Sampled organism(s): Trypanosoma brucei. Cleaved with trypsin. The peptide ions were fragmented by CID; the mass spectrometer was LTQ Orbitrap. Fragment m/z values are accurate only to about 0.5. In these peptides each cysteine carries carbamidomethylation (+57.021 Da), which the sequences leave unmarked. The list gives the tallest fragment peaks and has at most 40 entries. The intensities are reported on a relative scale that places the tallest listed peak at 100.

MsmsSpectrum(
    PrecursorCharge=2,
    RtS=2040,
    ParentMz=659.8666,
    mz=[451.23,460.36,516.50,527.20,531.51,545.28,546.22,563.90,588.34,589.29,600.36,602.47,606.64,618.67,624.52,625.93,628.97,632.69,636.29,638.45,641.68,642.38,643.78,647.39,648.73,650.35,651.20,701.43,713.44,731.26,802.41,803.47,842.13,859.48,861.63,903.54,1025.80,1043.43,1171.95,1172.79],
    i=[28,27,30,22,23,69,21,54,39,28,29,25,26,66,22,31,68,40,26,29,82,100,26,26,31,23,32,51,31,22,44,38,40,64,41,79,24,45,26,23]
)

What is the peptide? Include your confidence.
- SSLQTTLQALEK | secure, 99%

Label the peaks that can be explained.
y4 at 460.36, y9^2+ at 516.50, y5 at 588.34, b6-H2O at 600.36, prec-H2O^2+ at 651.20, y6 at 701.43, b7-H2O at 713.44, b7 at 731.26, y7 at 802.41, b8 at 859.48, y8 at 903.54, b10 at 1043.43